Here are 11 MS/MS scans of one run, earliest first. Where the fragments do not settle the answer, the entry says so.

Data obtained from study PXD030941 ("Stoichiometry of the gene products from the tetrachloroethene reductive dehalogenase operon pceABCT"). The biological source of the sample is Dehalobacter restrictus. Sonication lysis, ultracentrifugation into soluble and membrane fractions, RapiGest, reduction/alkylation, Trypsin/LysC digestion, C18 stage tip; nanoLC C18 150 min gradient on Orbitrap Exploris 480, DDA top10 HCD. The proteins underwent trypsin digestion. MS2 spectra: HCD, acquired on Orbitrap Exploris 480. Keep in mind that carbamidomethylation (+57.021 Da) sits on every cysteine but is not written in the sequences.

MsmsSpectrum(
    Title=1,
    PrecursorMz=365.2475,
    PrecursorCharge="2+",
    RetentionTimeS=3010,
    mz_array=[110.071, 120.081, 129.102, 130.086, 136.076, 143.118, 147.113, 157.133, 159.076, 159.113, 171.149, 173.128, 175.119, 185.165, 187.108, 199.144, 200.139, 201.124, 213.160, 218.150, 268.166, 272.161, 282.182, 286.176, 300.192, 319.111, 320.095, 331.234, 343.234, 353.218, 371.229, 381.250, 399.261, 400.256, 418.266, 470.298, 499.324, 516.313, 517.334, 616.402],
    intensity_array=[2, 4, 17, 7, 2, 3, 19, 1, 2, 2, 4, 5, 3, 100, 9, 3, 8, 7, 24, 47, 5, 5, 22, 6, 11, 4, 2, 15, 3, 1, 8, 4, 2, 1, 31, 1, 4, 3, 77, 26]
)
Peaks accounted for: 147.11 y1 | 218.15 y2 | 331.23 y3 | 418.27 y4 | 517.33 y5 | 616.40 y6 | 213.16 b2 | 399.26 b4 | 129.10 y1-H2O | 130.09 y1-NH3 | 200.14 y2-H2O | 201.12 y2-NH3 | 400.26 y4-H2O | 499.32 y5-H2O | 300.19 y6-NH3^2 | 381.25 b4-H2O | 185.17 a2 | 159.11 internal VS-CO | 171.15 internal VV-CO | 187.11 internal VS | 199.14 internal VV | 268.17 internal VVS-H2O | 272.16 internal SIA | 286.18 internal VVS | 371.23 internal VSIA
Assignment: LVVSIAK - highly likely
Theoretical neutral mass: 728.4796 Da
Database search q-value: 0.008
Protein match: RNA polymerase sigma factor SigA (rpoD, A0A857DES0)
Residues: 160-166
Species: Dehalobacter restrictus
Observed mass: 728.480 Da

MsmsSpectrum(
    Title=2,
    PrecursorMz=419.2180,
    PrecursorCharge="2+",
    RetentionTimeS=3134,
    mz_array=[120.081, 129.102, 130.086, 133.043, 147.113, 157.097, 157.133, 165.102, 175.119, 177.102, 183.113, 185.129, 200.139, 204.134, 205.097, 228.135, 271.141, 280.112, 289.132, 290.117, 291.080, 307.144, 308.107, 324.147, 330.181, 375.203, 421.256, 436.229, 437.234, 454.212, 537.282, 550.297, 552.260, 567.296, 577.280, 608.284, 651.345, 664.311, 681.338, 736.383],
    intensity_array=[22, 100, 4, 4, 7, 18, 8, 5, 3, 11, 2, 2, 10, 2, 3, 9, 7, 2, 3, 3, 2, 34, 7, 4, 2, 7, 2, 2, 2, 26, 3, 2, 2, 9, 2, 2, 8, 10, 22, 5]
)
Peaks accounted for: 147.11 y1 | 307.14 y2 | 454.21 y3 | 567.30 y4 | 681.34 y5 | 157.10 b2 | 271.14 b3 | 130.09 y1-NH3 | 289.13 y2-H2O | 290.12 y2-NH3 | 664.31 y5-NH3 | 129.10 a2 | 200.14 internal NL-CO | 228.14 internal NL | 280.11 internal FC-CO | 308.11 internal FC | 375.20 internal NLF | 120.08 immonium F | 133.04 immonium C(cam)
Assignment: GVNLFCK - highly likely
Theoretical neutral mass: 836.4215 Da
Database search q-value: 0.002
Protein match: Chaperone protein HtpG (htpG, A0A857DKR0)
Residues: 291-297
Species: Dehalobacter restrictus
Observed mass: 836.421 Da

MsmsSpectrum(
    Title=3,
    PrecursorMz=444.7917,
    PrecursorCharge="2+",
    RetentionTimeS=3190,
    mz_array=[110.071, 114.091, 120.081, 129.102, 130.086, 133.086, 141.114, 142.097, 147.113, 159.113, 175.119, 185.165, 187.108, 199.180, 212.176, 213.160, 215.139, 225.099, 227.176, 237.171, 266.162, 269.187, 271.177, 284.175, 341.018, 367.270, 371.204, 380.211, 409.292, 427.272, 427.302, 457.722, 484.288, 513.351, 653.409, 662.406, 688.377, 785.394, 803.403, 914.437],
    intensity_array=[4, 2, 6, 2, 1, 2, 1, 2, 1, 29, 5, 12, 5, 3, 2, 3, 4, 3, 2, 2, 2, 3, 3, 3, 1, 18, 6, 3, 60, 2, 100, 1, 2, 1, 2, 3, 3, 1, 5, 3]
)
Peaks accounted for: none
Assignment: no peptide assigned
Observed mass: 887.569 Da

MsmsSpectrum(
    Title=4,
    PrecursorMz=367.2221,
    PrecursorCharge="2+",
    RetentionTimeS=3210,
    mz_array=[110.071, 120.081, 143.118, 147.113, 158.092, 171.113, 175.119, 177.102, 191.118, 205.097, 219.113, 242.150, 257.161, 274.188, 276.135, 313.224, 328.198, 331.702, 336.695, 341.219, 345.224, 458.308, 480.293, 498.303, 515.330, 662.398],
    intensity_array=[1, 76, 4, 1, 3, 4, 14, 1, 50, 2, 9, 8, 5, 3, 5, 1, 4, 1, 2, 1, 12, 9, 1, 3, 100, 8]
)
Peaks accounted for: 175.12 y1 | 274.19 y2 | 345.22 y3 | 458.31 y4 | 515.33 y5 | 662.40 y6 | 331.70 y6^2 | 219.11 b2 | 276.14 b3 | 158.09 y1-NH3 | 257.16 y2-NH3 | 328.20 y3-NH3 | 498.30 y5-NH3 | 191.12 a2 | 143.12 internal GL-CO | 171.11 internal GL | 177.10 internal FG-CO | 205.10 internal FG | 242.15 internal GLA | 341.22 internal GLAV | 120.08 immonium F
Assignment: AFGLAVR - highly likely
Theoretical neutral mass: 732.4283 Da
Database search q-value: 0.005
Protein match: Imidazoleglycerol-phosphate dehydratase (hisB, A0A857DIL6)
Residues: 173-179
Species: Dehalobacter restrictus
Observed mass: 732.430 Da

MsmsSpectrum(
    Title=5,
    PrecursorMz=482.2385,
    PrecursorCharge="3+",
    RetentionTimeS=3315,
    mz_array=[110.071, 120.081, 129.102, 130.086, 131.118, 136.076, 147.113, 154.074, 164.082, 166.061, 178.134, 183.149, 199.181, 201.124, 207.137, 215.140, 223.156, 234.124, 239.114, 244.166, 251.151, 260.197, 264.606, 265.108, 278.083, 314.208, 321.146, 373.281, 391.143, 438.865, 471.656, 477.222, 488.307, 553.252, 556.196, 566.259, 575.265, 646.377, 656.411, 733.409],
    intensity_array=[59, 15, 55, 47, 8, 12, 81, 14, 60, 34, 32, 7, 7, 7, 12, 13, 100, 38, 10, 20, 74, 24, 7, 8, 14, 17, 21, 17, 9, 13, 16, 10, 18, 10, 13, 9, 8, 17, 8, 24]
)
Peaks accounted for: none
Assignment: no reliable match
Observed mass: 1443.694 Da

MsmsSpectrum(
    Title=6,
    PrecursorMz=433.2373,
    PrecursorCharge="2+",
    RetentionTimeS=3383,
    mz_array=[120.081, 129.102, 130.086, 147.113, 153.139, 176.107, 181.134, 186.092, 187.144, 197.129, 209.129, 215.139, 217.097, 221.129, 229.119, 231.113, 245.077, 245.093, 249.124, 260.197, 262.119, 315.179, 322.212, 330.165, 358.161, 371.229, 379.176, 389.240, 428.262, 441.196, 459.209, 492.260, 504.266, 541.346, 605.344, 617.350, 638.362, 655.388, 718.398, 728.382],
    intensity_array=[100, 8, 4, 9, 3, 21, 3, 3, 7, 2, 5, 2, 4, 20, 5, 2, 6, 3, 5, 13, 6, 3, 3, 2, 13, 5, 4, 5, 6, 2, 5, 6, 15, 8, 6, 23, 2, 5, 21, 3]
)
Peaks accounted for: 147.11 y1 | 260.20 y2 | 389.24 y3 | 504.27 y4 | 617.35 y5 | 718.40 y6 | 249.12 b2 | 129.10 y1-H2O | 130.09 y1-NH3 | 371.23 y3-H2O | 231.11 b2-H2O | 221.13 a2 | 187.14 internal TI-CO | 197.13 internal TI-H2O | 215.14 internal TI | 229.12 internal ID | 245.08 internal DE | 330.17 internal TID | 358.16 internal IDE | 459.21 internal TIDE | 120.08 immonium F
Assignment: FTIDELK - almost certain
Theoretical neutral mass: 864.4593 Da
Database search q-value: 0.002
Protein match: Stage 0 sporulation protein A homolog (GQ588_12450, A0A857DJ66)
Residues: 135-141
Species: Dehalobacter restrictus
Observed mass: 864.460 Da

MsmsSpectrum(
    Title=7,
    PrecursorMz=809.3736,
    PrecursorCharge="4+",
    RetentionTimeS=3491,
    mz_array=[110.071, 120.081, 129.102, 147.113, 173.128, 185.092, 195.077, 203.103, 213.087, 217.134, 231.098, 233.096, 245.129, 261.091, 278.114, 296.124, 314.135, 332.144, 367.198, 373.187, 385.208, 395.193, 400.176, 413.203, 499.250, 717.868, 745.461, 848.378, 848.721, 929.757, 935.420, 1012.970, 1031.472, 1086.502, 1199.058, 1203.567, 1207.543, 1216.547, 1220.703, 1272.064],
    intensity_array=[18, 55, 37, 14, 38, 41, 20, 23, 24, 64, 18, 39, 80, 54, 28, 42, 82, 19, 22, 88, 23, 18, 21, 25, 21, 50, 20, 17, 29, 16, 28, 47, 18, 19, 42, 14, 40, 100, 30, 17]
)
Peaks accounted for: none
Assignment: no confident match
Observed mass: 3233.465 Da

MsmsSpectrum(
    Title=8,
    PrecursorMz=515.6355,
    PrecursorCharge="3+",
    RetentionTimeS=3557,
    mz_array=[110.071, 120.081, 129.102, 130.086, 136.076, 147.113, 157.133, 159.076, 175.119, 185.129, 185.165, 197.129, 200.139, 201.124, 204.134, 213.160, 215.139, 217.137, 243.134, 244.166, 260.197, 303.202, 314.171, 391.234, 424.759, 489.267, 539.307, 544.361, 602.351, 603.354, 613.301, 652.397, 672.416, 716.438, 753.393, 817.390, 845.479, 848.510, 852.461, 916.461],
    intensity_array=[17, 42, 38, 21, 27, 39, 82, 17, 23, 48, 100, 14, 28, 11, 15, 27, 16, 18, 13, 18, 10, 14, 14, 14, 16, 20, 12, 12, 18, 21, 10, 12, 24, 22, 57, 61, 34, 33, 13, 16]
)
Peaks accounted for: 175.12 y1 | 539.31 y4 | 848.51 y7 | 424.76 y7^2 | 185.13 b2 | 157.13 a2 | 110.07 immonium H
Assignment: LANEVGLPVIIHNR - highly likely
Theoretical neutral mass: 1543.8835 Da
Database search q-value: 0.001
Protein match: YchF/TatD family DNA exonuclease (GQ588_00885, A0A857DFB2)
Residues: 117-130
Species: Dehalobacter restrictus
Observed mass: 1543.885 Da
Apparently also in the isolation window: ALEIIADVGK, charge 2, m/z 514.80; its peaks: 147.11 y1 | 204.13 y2 | 303.20 y3 | 314.17 b3 | 489.27 y5 | 602.35 y6

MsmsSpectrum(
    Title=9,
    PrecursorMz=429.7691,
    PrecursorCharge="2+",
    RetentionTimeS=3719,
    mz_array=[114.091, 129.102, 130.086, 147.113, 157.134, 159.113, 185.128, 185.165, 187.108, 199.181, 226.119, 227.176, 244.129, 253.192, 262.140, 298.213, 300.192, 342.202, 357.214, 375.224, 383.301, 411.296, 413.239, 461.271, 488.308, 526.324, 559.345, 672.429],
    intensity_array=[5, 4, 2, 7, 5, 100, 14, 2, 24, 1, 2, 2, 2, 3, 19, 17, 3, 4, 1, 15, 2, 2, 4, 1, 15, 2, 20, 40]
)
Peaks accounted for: 147.11 y1 | 262.14 y2 | 375.22 y3 | 488.31 y4 | 559.35 y5 | 672.43 y6 | 187.11 b2 | 300.19 b3 | 129.10 y1-H2O | 130.09 y1-NH3 | 244.13 y2-H2O | 357.21 y3-H2O | 159.11 a2 | 157.13 internal LA-CO | 185.13 internal LA | 199.18 internal LL-CO | 227.18 internal LL | 298.21 internal LAL | 342.20 internal LLD | 411.30 internal LALL | 413.24 internal ALLD
Assignment: SVLALLDK - almost certain
Theoretical neutral mass: 857.5222 Da
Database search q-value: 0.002
Protein match: Phosphoribosylformylglycinamidine cyclo-ligase (purM, A0A857DHK3)
Residues: 228-235
Species: Dehalobacter restrictus
Observed mass: 857.524 Da

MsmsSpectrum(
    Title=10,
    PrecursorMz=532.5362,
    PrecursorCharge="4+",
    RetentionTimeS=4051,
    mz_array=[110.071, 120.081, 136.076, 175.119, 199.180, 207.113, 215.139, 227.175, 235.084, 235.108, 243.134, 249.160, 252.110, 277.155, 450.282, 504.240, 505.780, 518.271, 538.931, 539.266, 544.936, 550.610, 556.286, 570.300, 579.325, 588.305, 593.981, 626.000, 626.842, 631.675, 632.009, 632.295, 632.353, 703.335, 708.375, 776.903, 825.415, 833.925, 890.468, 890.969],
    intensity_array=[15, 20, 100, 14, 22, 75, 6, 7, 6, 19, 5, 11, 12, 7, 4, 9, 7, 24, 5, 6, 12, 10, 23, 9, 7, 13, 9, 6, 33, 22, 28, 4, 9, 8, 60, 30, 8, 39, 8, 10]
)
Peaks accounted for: 175.12 y1 | 579.33 y5 | 505.78 y8^2 | 570.30 y9^2 | 626.84 y10^2 | 708.38 y11^2 | 776.90 y12^2 | 518.27 y12^3 | 833.93 y13^2 | 556.29 y13^3 | 890.47 y14^2 | 593.98 y14^3 | 631.68 y15^3 | 235.11 b2 | 825.42 y13-NH3^2 | 207.11 a2 | 199.18 internal LI-CO | 215.14 internal LE-CO | 227.18 internal LI | 243.13 internal LE | 249.16 internal YL-CO | 252.11 internal NH | 277.16 internal YL | 110.07 immonium H | 120.08 immonium F | 136.08 immonium Y | 632.01 y15^3 isotope | 890.97 y14^2 isotope
Assignment: AYLINHYLEQFRGTVFR - about even; else AYLLNHYLEQFRGTVFR - about even
These differ only by I and L, which have the same mass.
Observed mass: 2126.116 Da

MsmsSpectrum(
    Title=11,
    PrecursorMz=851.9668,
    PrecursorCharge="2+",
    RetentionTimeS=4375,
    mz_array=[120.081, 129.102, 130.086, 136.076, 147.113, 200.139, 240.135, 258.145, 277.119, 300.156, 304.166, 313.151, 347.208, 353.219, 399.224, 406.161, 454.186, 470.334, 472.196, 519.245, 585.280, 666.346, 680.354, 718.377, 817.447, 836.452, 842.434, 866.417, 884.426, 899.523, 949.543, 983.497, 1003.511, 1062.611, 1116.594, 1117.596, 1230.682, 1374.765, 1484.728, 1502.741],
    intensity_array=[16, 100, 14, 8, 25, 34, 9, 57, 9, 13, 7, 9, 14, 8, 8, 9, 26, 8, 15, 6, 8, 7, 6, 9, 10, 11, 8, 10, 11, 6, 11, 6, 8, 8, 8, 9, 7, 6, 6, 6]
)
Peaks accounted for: 147.11 y1 | 470.33 y4 | 899.52 y8 | 300.16 b3 | 399.22 b4 | 129.10 y1-H2O | 130.09 y1-NH3 | 136.08 immonium Y
Assignment: LADVLEYINSDPILK - highly likely
Theoretical neutral mass: 1701.9189 Da
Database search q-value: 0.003
Protein match: Nucleotidyl transferase AbiEii/AbiGii toxin family protein (GQ588_02195, A0A857DGY0)
Residues: 29-43
Species: Dehalobacter restrictus
Observed mass: 1701.919 Da